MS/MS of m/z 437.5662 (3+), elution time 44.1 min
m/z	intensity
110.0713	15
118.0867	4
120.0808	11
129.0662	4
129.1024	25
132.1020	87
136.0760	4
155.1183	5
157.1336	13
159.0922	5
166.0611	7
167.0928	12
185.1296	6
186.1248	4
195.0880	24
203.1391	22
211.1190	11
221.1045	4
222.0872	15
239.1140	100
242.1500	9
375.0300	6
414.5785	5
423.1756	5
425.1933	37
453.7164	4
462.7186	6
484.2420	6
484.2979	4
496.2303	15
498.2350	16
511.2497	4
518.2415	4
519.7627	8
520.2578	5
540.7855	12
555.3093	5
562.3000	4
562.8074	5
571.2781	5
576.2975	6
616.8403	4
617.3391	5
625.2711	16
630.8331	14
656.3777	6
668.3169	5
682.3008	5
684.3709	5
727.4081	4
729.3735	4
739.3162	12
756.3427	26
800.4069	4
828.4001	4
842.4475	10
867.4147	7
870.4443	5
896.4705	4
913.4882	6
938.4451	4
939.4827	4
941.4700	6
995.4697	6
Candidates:
* THWAEGGKGALAL (almost certain)
Calculated mass: 1309.6779 Da | Intensity explained: 55% | Bond coverage: 11 of 12 | Protein match: C-1-tetrahydrofolate synthase, cytoplasmic (MTHFD1, P11586) | Protein positions: 786-798 | Observed mass: 1309.677 Da | Residues whose order the peaks leave open: T1-H2
Identified fragments:
m/z 132.1020: y1
m/z 203.1391: y2
m/z 239.1140: b2
m/z 425.1933: b3
m/z 496.2303: b4
m/z 625.2711: b5
m/z 682.3008: b6
m/z 739.3162: b7
m/z 867.4147: b8
m/z 462.7186: b9^2
m/z 995.4697: b10
m/z 498.2350: b10^2
m/z 185.1296: y2-H2O
m/z 221.1045: b2-H2O
m/z 453.7164: b9-H2O^2
m/z 211.1190: a2
m/z 129.0662: internal GA
m/z 186.1248: internal GK
m/z 242.1500: internal GAL
m/z 110.0713: immonium H
m/z 159.0922: immonium W

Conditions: Organisms in this study: Escherichia coli and Homo sapiens. Sample details: strain: A549; material: cells. Digestion: none; peptides measured without protease treatment. The measurements used Orbitrap Exploris 480 as the mass spectrometer and HCD for fragmentation.